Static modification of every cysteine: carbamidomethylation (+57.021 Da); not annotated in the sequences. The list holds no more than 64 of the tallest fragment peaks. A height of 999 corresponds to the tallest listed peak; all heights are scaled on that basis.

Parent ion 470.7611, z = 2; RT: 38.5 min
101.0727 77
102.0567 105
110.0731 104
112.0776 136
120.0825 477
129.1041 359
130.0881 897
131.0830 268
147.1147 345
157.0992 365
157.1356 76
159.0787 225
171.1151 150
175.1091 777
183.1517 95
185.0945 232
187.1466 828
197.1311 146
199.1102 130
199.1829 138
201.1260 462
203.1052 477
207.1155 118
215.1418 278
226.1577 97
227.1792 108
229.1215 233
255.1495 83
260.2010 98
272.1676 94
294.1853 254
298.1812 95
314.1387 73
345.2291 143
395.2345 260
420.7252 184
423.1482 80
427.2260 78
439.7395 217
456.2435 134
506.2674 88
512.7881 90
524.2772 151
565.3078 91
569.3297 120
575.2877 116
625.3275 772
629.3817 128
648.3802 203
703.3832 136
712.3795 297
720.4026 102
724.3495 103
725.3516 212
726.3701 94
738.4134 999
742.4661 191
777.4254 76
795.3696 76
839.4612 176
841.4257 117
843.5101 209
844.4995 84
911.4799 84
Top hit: TTLTETFK, 99%
Molecular formula: C42H69N9O15
Theoretical neutral mass: 939.4913 Da
Precursor mass error: +17.3 ppm
Explained intensity: 55%
Backbone bonds with an ion: 7 of 7
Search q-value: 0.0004
Protein: NADH-dependent flavin oxidoreductase (RAK27_14185, A0AAW9K213)
Organism: Carnobacterium maltaromaticum
Measured neutral mass: 939.508 Da
Residues the ladder does not order: none
Peak labels:
immonium E	102.0567
immonium F	120.0825
y1-H2O	129.1041
y1-NH3	130.0881
y1	147.1147
a2	175.1091
b2-H2O	185.0945
internal TL-CO	187.1466
internal TL-H2O	197.1311
b2	203.1052
internal TL	215.1418
y2	294.1853
b3-H2O	298.1812
y3	395.2345
y4-H2O	506.2674
y4	524.2772
y5	625.3275
y6-H2O	720.4026
y6	738.4134
y7	839.4612
Another precursor seems to contribute: SALLIAHKDDIGR, 3+, precursor 470.28. Ions: b2 159.0787, y3 345.2291, y5 575.2877, y6 703.3832, y8 911.4799

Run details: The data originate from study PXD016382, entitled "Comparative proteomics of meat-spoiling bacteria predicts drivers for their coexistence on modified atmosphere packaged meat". Sample conditions: material: bacterial cells; medium: meat simulation medium; time: exponential growth phase. The peptides come from proteins digested with trypsin. Note that the data were acquired on Q Exactive HF-X with HCD fragmentation.